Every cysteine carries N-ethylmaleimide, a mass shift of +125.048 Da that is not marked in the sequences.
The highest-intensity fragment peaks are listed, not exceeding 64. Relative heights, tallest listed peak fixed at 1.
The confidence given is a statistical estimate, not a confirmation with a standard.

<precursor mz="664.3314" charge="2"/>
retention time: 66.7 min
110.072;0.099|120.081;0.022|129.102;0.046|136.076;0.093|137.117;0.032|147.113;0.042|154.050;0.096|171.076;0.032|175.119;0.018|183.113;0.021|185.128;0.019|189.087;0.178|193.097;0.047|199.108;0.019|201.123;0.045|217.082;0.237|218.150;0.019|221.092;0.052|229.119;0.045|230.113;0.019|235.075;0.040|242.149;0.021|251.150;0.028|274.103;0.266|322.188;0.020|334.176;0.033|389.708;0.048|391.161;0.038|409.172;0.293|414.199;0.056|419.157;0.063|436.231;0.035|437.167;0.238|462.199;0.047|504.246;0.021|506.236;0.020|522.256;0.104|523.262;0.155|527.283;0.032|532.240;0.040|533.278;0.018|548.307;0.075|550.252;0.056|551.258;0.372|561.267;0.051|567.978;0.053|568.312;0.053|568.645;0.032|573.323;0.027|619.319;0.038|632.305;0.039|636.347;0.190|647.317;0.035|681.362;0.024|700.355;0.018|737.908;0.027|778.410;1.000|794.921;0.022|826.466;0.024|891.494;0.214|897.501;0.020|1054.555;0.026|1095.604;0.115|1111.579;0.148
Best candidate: SEGYIPSNYVAK (very high)
Mass error: +2.0 ppm
Matched intensity: 63%
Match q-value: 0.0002
Protein's organism: Drosophila melanogaster
Neutral mass: 1326.648 Da
Peak assignments:
129.102,y1-H2O
136.076,Imm-Y
147.113,y1
189.087,a2
193.097,int. GY-CO
201.123,y2-NH3
217.082,b2
218.150,y2
221.092,int. GY
274.103,b3
334.176,int. GYI
389.708,y7^2
409.172,a4
419.157,b4-H2O
437.167,b4
462.199,int. PSNY
522.256,a5
532.240,b5-H2O
550.252,b5
561.267,int. PSNYV
632.305,int. PSNYVA
681.362,y6
778.410,y7
891.494,y8
1054.555,y9
1111.579,y10

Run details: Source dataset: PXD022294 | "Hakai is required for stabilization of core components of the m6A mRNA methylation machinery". The biological source of the sample is Drosophila melanogaster. Experimental condition: strain: S2R+; material: cells; silac mix: Hakai knockdown (heavy) vs lacZ control knockdown (light), forward. The protease used was trypsin. Mass spectrometer Q Exactive Plus, fragmentation HCD.